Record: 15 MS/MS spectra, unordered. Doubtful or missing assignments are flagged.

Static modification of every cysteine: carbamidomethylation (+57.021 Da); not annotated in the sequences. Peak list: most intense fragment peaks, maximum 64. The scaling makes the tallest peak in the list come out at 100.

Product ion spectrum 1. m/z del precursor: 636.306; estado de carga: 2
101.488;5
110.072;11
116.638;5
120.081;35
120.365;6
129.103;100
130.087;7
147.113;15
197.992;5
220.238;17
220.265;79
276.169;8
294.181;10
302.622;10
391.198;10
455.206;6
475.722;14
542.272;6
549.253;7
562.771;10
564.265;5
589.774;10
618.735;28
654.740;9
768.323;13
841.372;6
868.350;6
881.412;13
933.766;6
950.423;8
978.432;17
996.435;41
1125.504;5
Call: FKDLGEEHFK, carrying a sodium ion in place of a proton (+21.982 Da) at an undetermined site (0.90)
Marked peaks: y(1) at 147.113, y(2) at 294.181, y(6) at 768.323, y(7) at 881.412, y(8) at 996.435, y(9)(2+) at 562.771, b(2) at 276.169, b(3) at 391.198, b(7) at 841.372, b(8) at 978.432, b(9) at 1125.504, y(1)-H2O at 129.103, y(1)-NH3 at 130.087, y(4)-H2O at 542.272, imm H at 110.072, imm F at 120.081

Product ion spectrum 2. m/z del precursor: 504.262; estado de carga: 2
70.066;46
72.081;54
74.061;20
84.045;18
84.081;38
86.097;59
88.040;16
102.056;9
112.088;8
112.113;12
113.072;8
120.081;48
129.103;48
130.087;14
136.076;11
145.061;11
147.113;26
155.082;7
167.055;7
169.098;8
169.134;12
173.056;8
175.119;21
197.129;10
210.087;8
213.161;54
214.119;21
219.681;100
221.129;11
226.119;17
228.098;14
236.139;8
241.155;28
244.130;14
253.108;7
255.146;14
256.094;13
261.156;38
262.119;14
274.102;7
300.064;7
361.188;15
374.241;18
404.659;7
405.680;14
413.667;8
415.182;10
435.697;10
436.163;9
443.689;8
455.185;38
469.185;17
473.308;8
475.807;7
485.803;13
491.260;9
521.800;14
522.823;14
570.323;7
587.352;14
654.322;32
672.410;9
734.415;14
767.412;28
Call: DGTFNVLNK (0.99)
Molecular formula: C44H70N12O15 | Share of listed intensity explained: 40%
Marked peaks: y(1) at 147.113, y(2) at 261.156, y(3) at 374.241, y(4) at 473.308, y(5) at 587.352, y(6) at 734.415, b(2) at 173.056, b(3) at 274.102, y(1)-H2O at 129.103, y(1)-NH3 at 130.087, y(2)-NH3 at 244.130, y(5)-NH3 at 570.323, b(3)-H2O at 256.094, a(1) at 88.040, a(2) at 145.061, internal FNV at 361.188, imm V at 72.081, imm T at 74.061, imm K-NH3 at 84.081, imm L/I at 86.097, imm F at 120.081

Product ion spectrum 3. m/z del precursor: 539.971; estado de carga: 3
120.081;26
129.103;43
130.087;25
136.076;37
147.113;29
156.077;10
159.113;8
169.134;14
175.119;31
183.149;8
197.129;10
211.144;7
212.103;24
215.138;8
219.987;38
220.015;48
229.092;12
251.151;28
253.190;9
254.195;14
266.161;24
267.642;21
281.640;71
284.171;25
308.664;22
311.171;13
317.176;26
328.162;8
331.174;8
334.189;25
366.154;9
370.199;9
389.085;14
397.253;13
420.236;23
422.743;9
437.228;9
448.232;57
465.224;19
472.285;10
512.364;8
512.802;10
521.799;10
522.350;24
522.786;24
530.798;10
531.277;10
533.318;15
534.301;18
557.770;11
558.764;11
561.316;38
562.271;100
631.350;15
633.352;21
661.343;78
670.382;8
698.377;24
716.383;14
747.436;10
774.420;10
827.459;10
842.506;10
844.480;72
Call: [Delta:H(2)C(2)]-VAHNNVLPNVHLHK (0.90)
Share of listed intensity explained: 61%
Marked peaks: y(1) at 147.113, y(2) at 284.171, y(3) at 397.253, y(6) at 747.436, y(7) at 844.480, y(7)(2+) at 422.743, b(2) at 197.129, b(3) at 334.189, b(4) at 448.232, b(5) at 562.271, b(5)(2+) at 281.640, b(6) at 661.343, b(6)(2+) at 331.174, b(7) at 774.420, y(1)-H2O at 129.103, y(1)-NH3 at 130.087, y(2)-H2O at 266.161, y(7)-NH3 at 827.459, a(2) at 169.134, a(4) at 420.236, prec-NH3(3+) at 534.301, internal LP-CO at 183.149, internal LP at 211.144, internal PN at 212.103, internal NN at 229.092, internal HL at 251.151, internal PNV at 311.171, internal NNV at 328.162, internal HNN at 366.154, internal HNNV at 465.224, internal PNVHL at 561.316, internal PNVHLH at 698.377

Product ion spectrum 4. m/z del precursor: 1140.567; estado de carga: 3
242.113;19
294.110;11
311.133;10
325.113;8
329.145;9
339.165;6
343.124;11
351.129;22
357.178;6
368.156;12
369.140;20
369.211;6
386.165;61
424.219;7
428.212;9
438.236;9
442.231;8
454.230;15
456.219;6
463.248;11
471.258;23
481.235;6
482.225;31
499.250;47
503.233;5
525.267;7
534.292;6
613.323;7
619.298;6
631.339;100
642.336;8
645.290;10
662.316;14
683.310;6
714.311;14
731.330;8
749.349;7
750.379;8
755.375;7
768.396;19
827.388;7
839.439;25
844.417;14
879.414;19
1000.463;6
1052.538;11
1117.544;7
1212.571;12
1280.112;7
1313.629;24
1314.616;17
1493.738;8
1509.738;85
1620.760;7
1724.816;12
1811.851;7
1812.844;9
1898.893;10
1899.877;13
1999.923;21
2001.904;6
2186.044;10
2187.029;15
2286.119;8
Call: [Delta:H(2)C(2)]-QSSGLYSLSSVVSVTSSSQPVTCNVAHPATNTK (0.90)
Share of listed intensity explained: 72%
Marked peaks: y(4) at 463.248, y(5) at 534.292, y(6) at 631.339, y(7) at 768.396, y(8) at 839.439, y(10) at 1052.538, y(11) at 1212.571, y(12) at 1313.629, y(14) at 1509.738, y(14)(2+) at 755.375, y(16) at 1724.816, y(17) at 1811.851, y(18) at 1898.893, y(19) at 1999.923, y(19)(2+) at 1000.463, y(21) at 2186.044, b(2) at 242.113, b(3) at 329.145, b(4) at 386.165, b(5) at 499.250, b(6) at 662.316, b(7) at 749.349, y(6)-H2O at 613.323, y(7)-H2O at 750.379, y(15)-NH3 at 1620.760, b(3)-H2O at 311.133, b(4)-H2O at 368.156, b(4)-NH3 at 369.140, b(5)-H2O at 481.235, b(5)-NH3 at 482.225, b(6)-NH3 at 645.290, b(7)-H2O at 731.330, b(8)-H2O at 844.417, b(11)-H2O at 1117.544, a(5) at 471.258, y(17)+i at 1812.844

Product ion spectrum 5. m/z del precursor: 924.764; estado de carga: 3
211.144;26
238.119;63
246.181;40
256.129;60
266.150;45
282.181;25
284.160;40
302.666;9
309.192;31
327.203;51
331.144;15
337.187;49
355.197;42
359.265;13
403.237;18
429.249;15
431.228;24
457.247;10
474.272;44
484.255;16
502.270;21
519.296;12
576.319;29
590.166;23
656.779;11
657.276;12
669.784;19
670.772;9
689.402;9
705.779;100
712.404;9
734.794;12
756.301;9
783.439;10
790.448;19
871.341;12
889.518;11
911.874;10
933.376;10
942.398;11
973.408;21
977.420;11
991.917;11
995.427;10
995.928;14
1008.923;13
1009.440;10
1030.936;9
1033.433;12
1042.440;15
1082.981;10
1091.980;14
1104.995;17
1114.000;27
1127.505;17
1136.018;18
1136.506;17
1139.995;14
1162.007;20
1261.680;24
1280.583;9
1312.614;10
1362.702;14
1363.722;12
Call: APSVFPLAPCCGDTPSSTVTLGCLVK with a calcium ion in place of two protons (+37.947 Da) (unlocalised) (0.90)
Marked peaks: y(2) at 246.181, y(3) at 359.265, y(4) at 519.296, y(5) at 576.319, y(6) at 689.402, y(7) at 790.448, y(8) at 889.518, y(12) at 1261.680, y(18)(2+) at 995.427, y(19)(2+) at 1030.936, y(21)(2+) at 1136.018, b(3) at 256.129, b(4) at 355.197, b(5) at 502.270, b(7) at 712.404, b(8) at 783.439, y(21)-NH3(2+) at 1127.505, b(3)-H2O at 238.119, b(4)-H2O at 337.187, b(5)-H2O at 484.255, a(4) at 327.203, a(5) at 474.272, internal PSV-H2O at 266.150, internal PLA at 282.181, internal PSV at 284.160, internal LGC at 331.144, internal FPLA at 429.249, internal PSVF at 431.228, y(18)(2+)+i at 995.928

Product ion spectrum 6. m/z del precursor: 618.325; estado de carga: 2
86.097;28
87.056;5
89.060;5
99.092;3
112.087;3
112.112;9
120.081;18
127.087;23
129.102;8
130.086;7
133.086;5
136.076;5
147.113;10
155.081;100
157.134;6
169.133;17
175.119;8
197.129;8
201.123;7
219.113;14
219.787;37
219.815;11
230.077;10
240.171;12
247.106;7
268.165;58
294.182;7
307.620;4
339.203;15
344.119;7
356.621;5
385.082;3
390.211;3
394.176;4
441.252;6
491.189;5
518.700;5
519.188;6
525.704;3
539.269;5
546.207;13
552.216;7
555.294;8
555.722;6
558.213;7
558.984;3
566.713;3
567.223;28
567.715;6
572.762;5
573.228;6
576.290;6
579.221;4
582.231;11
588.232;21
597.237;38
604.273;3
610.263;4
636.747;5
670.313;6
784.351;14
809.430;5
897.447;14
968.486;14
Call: [Delta:H(2)C(2)]-AGLALNDNFFK (0.85)
Share of listed intensity explained: 49%
Marked peaks: y(1) at 147.113, y(2) at 294.182, y(3) at 441.252, y(4) at 555.294, y(5) at 670.313, y(7) at 897.447, y(8) at 968.486, b(2) at 155.081, b(3) at 268.165, b(4) at 339.203, y(1)-H2O at 129.102, y(1)-NH3 at 130.086, a(2) at 127.087, a(3) at 240.171, internal ND at 230.077, internal NDN at 344.119, internal NDNF at 491.189, imm L/I at 86.097, imm N at 87.056, imm F at 120.081

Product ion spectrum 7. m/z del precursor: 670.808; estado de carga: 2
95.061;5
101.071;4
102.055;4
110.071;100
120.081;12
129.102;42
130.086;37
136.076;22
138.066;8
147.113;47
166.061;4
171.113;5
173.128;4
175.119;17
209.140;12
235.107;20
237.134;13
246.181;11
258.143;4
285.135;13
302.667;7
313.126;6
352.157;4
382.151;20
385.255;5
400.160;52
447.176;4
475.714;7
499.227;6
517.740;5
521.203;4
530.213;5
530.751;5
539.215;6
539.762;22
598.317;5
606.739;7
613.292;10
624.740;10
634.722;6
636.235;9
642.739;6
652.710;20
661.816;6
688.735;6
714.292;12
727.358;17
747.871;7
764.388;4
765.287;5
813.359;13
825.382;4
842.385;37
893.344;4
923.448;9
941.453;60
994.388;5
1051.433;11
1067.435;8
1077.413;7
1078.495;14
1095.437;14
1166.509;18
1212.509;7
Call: DFHVDEQTTVK plus a sodium ion in place of a proton (+21.982 Da), site not determined (0.90)
Marked peaks: y(1) at 147.113, y(2) at 246.181, y(7) at 842.385, y(8) at 941.453, y(9) at 1078.495, y(9)(2+) at 539.762, y(10)(2+) at 613.292, b(3) at 400.160, b(4) at 499.227, b(5) at 636.235, b(6) at 765.287, b(7) at 893.344, b(7)(2+) at 447.176, b(8) at 994.388, b(9) at 1095.437, y(1)-H2O at 129.102, y(1)-NH3 at 130.086, y(8)-H2O at 923.448, y(9)-H2O(2+) at 530.751, b(3)-H2O at 382.151, b(9)-H2O at 1077.413, b(9)-H2O(2+) at 539.215, a(2) at 235.107, a(9) at 1067.435, prec-H2O(2+) at 661.816, internal HV-CO at 209.140, internal HV at 237.134, internal FH at 285.135, imm Q at 101.071, imm E at 102.055, imm H at 110.071, imm F at 120.081

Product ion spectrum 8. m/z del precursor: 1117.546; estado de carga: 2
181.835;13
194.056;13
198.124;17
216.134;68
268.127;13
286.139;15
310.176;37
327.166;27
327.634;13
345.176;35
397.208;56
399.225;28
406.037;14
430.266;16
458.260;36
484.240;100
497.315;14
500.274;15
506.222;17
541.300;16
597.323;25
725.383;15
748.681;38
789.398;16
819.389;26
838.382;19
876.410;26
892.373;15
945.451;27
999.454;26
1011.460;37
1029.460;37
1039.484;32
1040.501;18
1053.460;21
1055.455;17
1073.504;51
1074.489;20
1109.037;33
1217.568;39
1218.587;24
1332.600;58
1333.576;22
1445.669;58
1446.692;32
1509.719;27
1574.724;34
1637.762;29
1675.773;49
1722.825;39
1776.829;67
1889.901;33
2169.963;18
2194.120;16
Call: SKELTTEIDNNIEQISSYK with a sodium ion in place of a proton (+21.982 Da); the site is not settled (0.90)
Marked peaks: y(2) at 310.176, y(3) at 397.208, y(4) at 484.240, y(5) at 597.323, y(6) at 725.383, y(7) at 876.410, y(10) at 1217.568, y(11) at 1332.600, y(12) at 1445.669, y(13) at 1574.724, y(14) at 1675.773, y(14)(2+) at 838.382, y(15) at 1776.829, y(16) at 1889.901, y(16)(2+) at 945.451, b(2) at 216.134, b(3) at 345.176, b(4) at 458.260, b(7) at 789.398, b(13) at 1509.719, b(14) at 1637.762, b(14)(2+) at 819.389, b(2)-H2O at 198.124, b(3)-H2O at 327.166, b(5)-H2O at 541.300, a(4) at 430.266, prec-NH3(2+) at 1109.037

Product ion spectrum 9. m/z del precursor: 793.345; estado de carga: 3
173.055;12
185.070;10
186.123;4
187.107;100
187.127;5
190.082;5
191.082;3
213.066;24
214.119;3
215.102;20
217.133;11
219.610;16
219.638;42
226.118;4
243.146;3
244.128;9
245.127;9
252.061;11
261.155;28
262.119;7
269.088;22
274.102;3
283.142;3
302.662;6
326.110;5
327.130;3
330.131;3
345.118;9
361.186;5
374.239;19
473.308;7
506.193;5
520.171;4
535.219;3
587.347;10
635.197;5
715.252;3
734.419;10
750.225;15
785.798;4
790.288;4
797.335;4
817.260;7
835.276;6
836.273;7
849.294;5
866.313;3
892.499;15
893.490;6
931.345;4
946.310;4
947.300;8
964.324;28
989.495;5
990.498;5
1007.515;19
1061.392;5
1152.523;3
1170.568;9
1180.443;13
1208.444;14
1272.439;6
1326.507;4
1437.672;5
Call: DVDDNGPNDPFYDGTFNVLNK and a sodium ion in place of a proton (+21.982 Da), position not fixed by the fragments (0.90)
Marked peaks: y(2) at 261.155, y(3) at 374.239, y(4) at 473.308, y(5) at 587.347, y(6) at 734.419, y(9) at 1007.515, y(10) at 1170.568, b(2) at 215.102, b(3) at 330.131, b(8) at 849.294, b(9) at 964.324, b(11) at 1208.444, y(2)-H2O at 243.146, y(2)-NH3 at 244.128, y(9)-H2O at 989.495, y(9)-NH3 at 990.498, b(9)-H2O at 946.310, b(9)-NH3 at 947.300, a(2) at 187.107, a(11) at 1180.443, internal DG at 173.055, internal NV-CO at 186.123, internal NV at 214.119, internal PF-CO at 217.133, internal PF at 245.127, internal D[Cation:Na]N at 252.061, internal FN at 262.119, internal DGT at 274.102, internal PND at 327.130, internal FNV at 361.186

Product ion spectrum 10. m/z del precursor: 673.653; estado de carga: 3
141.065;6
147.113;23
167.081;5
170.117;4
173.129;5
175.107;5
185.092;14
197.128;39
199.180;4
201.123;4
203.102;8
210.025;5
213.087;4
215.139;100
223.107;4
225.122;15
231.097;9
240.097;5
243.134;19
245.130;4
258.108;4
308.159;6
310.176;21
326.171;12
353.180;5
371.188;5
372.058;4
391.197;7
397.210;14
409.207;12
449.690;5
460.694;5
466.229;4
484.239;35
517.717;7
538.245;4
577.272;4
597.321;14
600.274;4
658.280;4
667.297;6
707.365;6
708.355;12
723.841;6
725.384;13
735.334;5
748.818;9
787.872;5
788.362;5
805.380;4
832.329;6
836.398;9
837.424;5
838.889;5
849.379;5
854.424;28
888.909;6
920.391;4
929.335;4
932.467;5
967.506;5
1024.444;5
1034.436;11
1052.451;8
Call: ELTTEIDNNIEQISSYK with a sodium ion in place of a proton (+21.982 Da); the site is not settled (0.90)
Marked peaks: y(1) at 147.113, y(2) at 310.176, y(3) at 397.210, y(4) at 484.239, y(5) at 597.321, y(6) at 725.384, y(7) at 854.424, y(8) at 967.506, y(13)(2+) at 787.872, y(15)(2+) at 888.909, b(2) at 243.134, b(9) at 1052.451, y(4)-H2O at 466.229, y(6)-H2O at 707.365, y(6)-NH3 at 708.355, b(2)-H2O at 225.122, b(3)-H2O at 326.171, b(8)-H2O at 920.391, b(9)-H2O at 1034.436, a(2) at 215.139, internal IS-CO at 173.129, internal TT-CO at 175.107, internal TT-H2O at 185.092, internal IS at 201.123, internal TT at 203.102, internal EQ-H2O at 240.097, internal EQ at 258.108

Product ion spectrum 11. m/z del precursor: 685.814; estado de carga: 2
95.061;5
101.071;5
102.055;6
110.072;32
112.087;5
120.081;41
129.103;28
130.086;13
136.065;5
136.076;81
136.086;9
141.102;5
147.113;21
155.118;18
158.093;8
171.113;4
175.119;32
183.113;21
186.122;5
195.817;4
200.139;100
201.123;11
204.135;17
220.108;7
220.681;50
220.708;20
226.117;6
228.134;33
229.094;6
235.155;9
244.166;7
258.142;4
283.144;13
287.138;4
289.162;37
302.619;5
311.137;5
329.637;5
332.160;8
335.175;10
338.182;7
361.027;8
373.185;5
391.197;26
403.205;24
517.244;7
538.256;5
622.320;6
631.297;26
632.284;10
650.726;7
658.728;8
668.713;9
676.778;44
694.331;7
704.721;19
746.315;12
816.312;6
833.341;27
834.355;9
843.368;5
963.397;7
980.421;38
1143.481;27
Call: NLYFSN[Deamidated]NNNNR (0.55) / NLYFSNN[Deamidated]NNNR (0.25) / NLYFSNNN[Deamidated]NNR (0.05)
Too few site-determining ions to place the modification firmly.
Marked peaks, assuming the first: y(1) at 175.119, y(2) at 289.162, y(3) at 403.205, y(4) at 517.244, y(5) at 631.297, y(6) at 746.315, y(7) at 833.341, y(8) at 980.421, y(9) at 1143.481, b(2) at 228.134, b(3) at 391.197, y(1)-NH3 at 158.093, y(7)-NH3 at 816.312, y(8)-NH3 at 963.397, b(3)-H2O at 373.185, a(2) at 200.139, internal NN at 229.094, internal YF-CO at 283.144, internal YF at 311.137, imm R-NH3 at 112.087, imm F at 120.081, imm Y at 136.076

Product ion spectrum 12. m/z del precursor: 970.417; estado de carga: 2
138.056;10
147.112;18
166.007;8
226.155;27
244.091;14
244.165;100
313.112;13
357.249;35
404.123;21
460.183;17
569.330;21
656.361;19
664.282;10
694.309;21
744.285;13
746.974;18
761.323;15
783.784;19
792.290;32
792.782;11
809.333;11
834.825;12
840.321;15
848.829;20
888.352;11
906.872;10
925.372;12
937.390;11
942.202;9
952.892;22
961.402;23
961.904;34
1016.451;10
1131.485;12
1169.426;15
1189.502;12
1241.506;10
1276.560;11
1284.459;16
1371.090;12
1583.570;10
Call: NECFLSHKDDSPDLPK with a potassium ion in place of a proton (+37.956 Da); the site is not settled (0.90)
Marked peaks: y(1) at 147.112, y(2) at 244.165, y(3) at 357.249, y(5) at 569.330, y(6) at 656.361, y(7) at 809.333, y(10) at 1189.502, y(11) at 1276.560, b(2) at 244.091, b(3) at 404.123, b(5) at 664.282, b(7) at 888.352, b(8) at 1016.451, b(9) at 1131.485, b(10) at 1284.459, b(13) at 1583.570, b(13)(2+) at 792.290, b(14)(2+) at 848.829, y(2)-H2O at 226.155, b(13)-NH3(2+) at 783.784, b(14)-NH3(2+) at 840.321, prec-H2O(2+) at 961.402, prec-NH3(2+) at 961.904

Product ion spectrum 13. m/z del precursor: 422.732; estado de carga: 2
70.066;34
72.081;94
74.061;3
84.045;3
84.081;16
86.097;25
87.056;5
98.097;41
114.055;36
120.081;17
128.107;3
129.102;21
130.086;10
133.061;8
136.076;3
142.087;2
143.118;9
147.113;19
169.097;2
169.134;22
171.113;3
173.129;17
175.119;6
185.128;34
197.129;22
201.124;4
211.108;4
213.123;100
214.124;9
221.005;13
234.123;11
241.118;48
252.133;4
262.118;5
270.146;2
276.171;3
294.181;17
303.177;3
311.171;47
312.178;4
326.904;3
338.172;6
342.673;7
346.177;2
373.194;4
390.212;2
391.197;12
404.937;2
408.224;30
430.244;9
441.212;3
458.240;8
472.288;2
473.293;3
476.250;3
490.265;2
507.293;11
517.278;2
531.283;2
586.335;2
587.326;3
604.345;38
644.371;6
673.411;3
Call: [Delta:H(2)C(2)]-VDPVNFK (0.85)
Share of listed intensity explained: 72%
Marked peaks: y(1) at 147.113, y(2) at 294.181, y(3) at 408.224, y(4) at 507.293, y(5) at 604.345, b(2) at 241.118, b(3) at 338.172, y(1)-H2O at 129.102, y(1)-NH3 at 130.086, y(2)-H2O at 276.171, y(3)-H2O at 390.212, y(3)-NH3 at 391.197, y(4)-NH3 at 490.265, a(1) at 98.097, a(2) at 213.123, internal PV-CO at 169.134, internal PV at 197.129, internal NF-CO at 234.123, internal NF at 262.118, internal PVN at 311.171, internal PVNF at 458.240, imm P at 70.066, imm V at 72.081, imm K-NH3 at 84.081, imm N at 87.056, imm F at 120.081

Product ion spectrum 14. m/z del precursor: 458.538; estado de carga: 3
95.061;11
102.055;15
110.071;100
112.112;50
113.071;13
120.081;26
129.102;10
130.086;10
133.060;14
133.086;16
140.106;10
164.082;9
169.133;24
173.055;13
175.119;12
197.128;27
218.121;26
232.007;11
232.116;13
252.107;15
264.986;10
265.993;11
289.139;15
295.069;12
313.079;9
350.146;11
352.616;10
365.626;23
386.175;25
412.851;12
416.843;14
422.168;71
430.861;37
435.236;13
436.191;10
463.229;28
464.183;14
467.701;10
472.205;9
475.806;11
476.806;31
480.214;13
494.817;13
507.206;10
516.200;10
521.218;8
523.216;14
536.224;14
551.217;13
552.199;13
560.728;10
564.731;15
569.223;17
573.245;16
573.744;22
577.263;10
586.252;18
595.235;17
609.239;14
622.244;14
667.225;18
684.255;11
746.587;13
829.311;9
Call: KSSIDDDLTWR with a calcium ion in place of two protons (+37.947 Da); the site is not settled (0.35)
Marked peaks: y(1) at 175.119, y(6)(2+) at 422.168, y(8)(2+) at 536.224, b(6) at 684.255, b(9)(2+) at 507.206, b(6)-NH3 at 667.225

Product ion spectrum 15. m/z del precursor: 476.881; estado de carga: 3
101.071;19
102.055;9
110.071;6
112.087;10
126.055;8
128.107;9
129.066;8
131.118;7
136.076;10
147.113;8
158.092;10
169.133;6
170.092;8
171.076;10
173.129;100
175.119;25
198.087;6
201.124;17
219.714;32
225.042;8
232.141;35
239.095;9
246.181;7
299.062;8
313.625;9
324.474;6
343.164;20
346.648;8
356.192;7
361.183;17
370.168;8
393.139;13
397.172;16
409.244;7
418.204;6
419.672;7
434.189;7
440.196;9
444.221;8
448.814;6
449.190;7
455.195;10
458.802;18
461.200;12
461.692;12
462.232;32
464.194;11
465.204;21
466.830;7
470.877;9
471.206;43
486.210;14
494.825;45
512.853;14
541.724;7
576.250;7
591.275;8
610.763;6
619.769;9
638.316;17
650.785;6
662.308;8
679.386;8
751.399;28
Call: QSLEASLAETEGR and a calcium ion in place of two protons (+37.947 Da), position not fixed by the fragments (0.90)
Marked peaks: y(1) at 175.119, y(2) at 232.141, y(3) at 361.183, y(4) at 462.232, y(5) at 591.275, y(6) at 662.308, y(12)(2+) at 650.785, y(1)-NH3 at 158.092, y(4)-H2O at 444.221, y(10)-H2O(2+) at 541.724, b(2)-H2O at 198.087, a(1) at 101.071, prec-H2O(3+) at 470.877, prec-NH3(3+) at 471.206, imm E at 102.055, imm R-NH3 at 112.087

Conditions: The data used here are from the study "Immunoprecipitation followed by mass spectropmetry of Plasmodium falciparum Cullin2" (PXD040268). Sample species: Plasmodium falciparum 3D7. The sample: material: asexual blood-stage parasites (saponin-isolated); extract: anti-HA immunoprecipitate. Digestion enzyme: trypsin. For these measurements the instrument was Q Exactive HF and fragmentation was done by HCD.